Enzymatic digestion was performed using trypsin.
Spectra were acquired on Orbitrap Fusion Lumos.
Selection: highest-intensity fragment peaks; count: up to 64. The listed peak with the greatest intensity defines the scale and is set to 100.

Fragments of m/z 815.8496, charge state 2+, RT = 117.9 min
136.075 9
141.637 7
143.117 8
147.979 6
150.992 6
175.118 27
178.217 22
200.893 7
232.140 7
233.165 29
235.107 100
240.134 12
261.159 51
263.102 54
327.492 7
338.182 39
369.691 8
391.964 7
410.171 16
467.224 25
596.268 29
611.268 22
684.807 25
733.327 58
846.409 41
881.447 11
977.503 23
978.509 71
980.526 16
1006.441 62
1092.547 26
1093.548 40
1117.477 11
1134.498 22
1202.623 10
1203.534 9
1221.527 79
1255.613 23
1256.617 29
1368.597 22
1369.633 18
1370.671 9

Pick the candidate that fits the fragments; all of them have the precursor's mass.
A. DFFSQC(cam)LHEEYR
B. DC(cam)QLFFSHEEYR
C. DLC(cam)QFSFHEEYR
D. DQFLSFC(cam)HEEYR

A. Matches among the b and y ions: 14 for A, 5 for B, 5 for C and 5 for D.

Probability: 99%
Assigned peaks: 136.08 imm(Y) | 175.12 y1 | 235.11 a2 | 263.10 b2 | 338.18 y2 | 410.17 b3 | 467.22 y3 | 596.27 y4 | 611.27 y9 2+ | 684.81 y10 2+ | 733.33 y5 | 846.41 y6 | 1006.44 y7 | 1117.48 y8-NH3 | 1134.50 y8 | 1221.53 y9 | 1368.60 y10